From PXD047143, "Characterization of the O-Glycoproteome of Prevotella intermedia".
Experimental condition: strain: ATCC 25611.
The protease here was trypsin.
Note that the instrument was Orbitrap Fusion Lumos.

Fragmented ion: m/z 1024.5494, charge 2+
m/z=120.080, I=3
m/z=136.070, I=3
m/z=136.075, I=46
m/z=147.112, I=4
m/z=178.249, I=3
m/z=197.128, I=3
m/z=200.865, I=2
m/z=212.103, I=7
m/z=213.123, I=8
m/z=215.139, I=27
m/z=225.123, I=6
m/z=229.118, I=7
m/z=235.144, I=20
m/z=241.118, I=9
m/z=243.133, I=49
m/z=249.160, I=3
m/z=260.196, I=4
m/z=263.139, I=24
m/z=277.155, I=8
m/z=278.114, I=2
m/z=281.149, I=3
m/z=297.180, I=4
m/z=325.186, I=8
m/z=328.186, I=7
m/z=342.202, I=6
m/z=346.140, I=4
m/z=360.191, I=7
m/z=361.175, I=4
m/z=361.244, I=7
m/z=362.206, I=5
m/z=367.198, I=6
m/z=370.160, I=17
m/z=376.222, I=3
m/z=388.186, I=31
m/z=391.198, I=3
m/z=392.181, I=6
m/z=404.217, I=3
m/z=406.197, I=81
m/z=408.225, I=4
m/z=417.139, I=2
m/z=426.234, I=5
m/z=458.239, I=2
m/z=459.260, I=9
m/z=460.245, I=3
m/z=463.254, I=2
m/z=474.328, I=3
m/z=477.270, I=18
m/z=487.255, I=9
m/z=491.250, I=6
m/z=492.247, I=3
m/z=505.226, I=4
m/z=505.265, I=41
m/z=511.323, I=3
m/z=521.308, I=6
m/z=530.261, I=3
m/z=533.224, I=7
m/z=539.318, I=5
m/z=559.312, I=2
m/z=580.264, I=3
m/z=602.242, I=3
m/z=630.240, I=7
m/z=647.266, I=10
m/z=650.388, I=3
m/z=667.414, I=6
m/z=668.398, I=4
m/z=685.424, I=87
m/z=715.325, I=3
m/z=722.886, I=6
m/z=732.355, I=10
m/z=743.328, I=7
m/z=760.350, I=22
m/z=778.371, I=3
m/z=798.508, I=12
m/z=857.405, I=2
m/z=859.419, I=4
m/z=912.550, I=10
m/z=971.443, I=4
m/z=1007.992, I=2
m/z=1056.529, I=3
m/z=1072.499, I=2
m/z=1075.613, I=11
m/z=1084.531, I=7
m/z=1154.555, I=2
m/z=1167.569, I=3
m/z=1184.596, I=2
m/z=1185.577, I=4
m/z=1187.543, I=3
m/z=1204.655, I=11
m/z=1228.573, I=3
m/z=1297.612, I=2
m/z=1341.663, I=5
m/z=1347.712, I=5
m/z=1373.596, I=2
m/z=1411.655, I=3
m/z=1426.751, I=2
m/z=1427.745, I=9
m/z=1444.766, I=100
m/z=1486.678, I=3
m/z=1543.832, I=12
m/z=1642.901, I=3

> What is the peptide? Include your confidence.
1. EIYVVPE(+14.02)EYNLPNLTLK [0.90]

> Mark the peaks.
1444.766 (y_12); 685.424 (y_6); 406.197 (b_3); 243.133 (b_2); 136.075 (Y immonium); 505.265 (b_4); 388.186 (b_3-H2O); 215.139 (a_2); 263.139 (int YV); 760.350 (int PE(+14.02)EYNL); 235.144 (int YV-CO); 477.270 (a_4); 370.160 (int PE(+14.02)E); 798.508 (y_7); 1543.832 (y_13); 1075.613 (y_9); 1204.655 (y_10); 647.266 (int PE(+14.02)EYN); 912.550 (y_8); 487.255 (b_4-H2O); 241.118 (int PE(+14.02)); 459.260 (int YVVP); 1427.745 (y_12-NH3); 213.123 (int PE(+14.02)-CO); 277.155 (int IY); 325.186 (int NLP); 533.224 (int PE(+14.02)EY); 361.244 (y_3); 212.103 (int PN); 225.123 (b_2-H2O); 722.886 (y_12++); 667.414 (y_6-H2O); 539.318 (int PNLTL); 426.234 (int PNLT); 1347.712 (y_11); 362.206 (int YVV); 147.112 (y_1); 668.398 (y_6-NH3); 260.196 (y_2); 376.222 (int IYV); 197.128 (int VP); 249.160 (int IY-CO); 391.198 (int YNL); 1642.901 (y_14); 474.328 (y_4); 1426.751 (y_12-H2O); 278.114 (int YN)

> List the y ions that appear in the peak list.
y1, y2, y3, y4, y6, y7, y8, y9, y10, y11, y12, y13 and y14.

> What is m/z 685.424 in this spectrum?
m/z 685.424 = y_6; the last 6 residues (PNLTLK), charge 1+.

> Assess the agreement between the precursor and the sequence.
Error in ppm: -1.7 (calculated m/z 1024.5512).